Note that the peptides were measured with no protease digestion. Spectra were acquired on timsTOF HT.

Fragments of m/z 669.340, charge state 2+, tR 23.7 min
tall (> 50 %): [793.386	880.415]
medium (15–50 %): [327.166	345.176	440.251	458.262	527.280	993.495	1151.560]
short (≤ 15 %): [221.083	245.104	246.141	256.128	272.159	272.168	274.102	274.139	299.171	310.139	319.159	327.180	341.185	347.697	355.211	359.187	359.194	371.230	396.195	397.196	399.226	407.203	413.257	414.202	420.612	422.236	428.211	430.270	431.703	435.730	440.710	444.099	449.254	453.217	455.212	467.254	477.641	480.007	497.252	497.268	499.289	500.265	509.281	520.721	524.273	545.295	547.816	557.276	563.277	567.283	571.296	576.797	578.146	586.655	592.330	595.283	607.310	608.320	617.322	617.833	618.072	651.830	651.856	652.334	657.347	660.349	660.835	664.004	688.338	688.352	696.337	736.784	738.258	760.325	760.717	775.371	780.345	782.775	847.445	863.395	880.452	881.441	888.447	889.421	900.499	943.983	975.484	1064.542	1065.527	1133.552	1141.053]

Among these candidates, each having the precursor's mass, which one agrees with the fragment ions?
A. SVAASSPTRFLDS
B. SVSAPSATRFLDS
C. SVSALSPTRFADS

Answer: C
b and y ions that find a matching peak: 1 for A, 6 for B and 14 for C.

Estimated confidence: 99%
Matched peaks: 246.141 [a3], 256.128 [b3-H2O], 272.159 [int. SAL], 274.102 [y3-H2O], 274.139 [b3], 327.166 [b4-H2O], 345.176 [b4], 355.211 [int. PTR], 359.194 [int. SALS], 371.230 [int. VSAL], 397.196 [y7^2+], 399.226 [int. LSPT], 431.703 [y8-H2O^2+], 440.251 [b5-H2O], 440.710 [y8^2+], 458.262 [b5], 497.252 [y9^2+], 527.280 [b6-H2O], 545.295 [b6], 567.283 [y11-H2O^2+], 595.283 [y5], 660.835 [precursor-NH3^2+], 688.338 [int. PTRFAD], 696.337 [y6], 775.371 [y7-H2O], 793.386 [y7], 863.395 [y8-NH3], 880.415 [y8], 975.484 [y9-H2O], 993.495 [y9], 1064.542 [y10], 1133.552 [y11-H2O], 1151.560 [y11]